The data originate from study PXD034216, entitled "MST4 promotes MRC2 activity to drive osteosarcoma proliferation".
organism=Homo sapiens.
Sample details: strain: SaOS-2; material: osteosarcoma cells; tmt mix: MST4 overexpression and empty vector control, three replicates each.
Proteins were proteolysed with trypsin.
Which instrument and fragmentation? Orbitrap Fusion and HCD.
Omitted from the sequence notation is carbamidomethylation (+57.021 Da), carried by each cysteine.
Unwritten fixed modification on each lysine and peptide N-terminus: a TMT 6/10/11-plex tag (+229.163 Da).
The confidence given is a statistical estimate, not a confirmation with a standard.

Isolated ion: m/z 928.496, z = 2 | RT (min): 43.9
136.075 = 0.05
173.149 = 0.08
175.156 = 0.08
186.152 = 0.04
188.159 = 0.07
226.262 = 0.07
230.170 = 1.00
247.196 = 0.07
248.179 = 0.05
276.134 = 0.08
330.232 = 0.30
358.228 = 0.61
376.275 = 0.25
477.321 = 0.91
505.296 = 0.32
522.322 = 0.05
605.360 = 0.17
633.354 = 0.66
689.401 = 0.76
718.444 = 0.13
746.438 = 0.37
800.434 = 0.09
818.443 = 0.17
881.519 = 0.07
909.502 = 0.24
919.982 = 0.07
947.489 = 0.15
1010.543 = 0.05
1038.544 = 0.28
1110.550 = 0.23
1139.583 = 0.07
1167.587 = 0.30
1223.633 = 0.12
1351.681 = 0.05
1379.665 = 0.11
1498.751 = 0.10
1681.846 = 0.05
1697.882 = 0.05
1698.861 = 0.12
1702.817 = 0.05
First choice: QFQLYEEPDTK
Confidence in the match: very high, 99%
Mods: only the fixed ones | Chemical formula: C79[13C]8H132N16[15N]2O26 | Calculated monoisotopic mass: 1854.9769 Da | Backbone bonds with an ion: 9 of 10 | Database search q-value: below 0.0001 | Organism: Homo sapiens | Neutral mass: 1854.977 Da | Residues the ladder does not order: P8-D9
Identified fragments: 136.075 imm. Y, 230.170 intact tag, 276.134 internal-FQ, 330.232 a1, 358.228 b1, 376.275 y1, 477.321 y2, 505.296 b2, 605.360 a3, 633.354 b3, 689.401 y4, 718.444 a4, 746.438 b4, 800.434 y5-18, 818.443 y5, 909.502 b5, 919.982 parent-17^2, 947.489 y6, 1010.543 a6, 1038.544 b6, 1110.550 y7, 1139.583 a7, 1167.587 b7, 1223.633 y8, 1351.681 y9, 1379.665 b9, 1498.751 y10